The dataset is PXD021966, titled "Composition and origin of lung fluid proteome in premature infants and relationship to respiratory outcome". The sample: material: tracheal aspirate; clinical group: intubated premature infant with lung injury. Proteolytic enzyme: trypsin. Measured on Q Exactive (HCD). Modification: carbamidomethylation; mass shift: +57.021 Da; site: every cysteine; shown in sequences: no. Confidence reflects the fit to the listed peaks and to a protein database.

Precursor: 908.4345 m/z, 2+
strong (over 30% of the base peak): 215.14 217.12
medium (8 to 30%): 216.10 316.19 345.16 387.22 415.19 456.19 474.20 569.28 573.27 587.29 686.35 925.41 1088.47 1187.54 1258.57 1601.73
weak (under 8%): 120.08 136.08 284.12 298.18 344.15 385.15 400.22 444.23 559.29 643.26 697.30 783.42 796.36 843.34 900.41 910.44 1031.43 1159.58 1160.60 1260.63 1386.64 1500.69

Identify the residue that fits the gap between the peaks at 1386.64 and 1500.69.
Observed 114.05, residue mass 114.04, matched to asparagine (N).

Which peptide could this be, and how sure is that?
EALDHMVEYVAQNTPV
Chance of being right: 99%
Not ruled out: n/a

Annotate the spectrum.
136.08 = imm(Y); 215.14 = y2; 216.10 = internal NT; 298.18 = y3-18; 316.19 = y3; 344.15 = internal QNT; 415.19 = internal AQNT; 697.30 = b6; 796.36 = b7; 925.41 = b8; 1088.47 = b9; 1187.54 = b10; 1258.57 = b11; 1386.64 = b12; 1500.69 = b13; 1601.73 = b14

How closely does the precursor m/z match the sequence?
The deviation from the calculated m/z of 908.4327 is +2.0 ppm.

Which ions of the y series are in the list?
y2 and y3.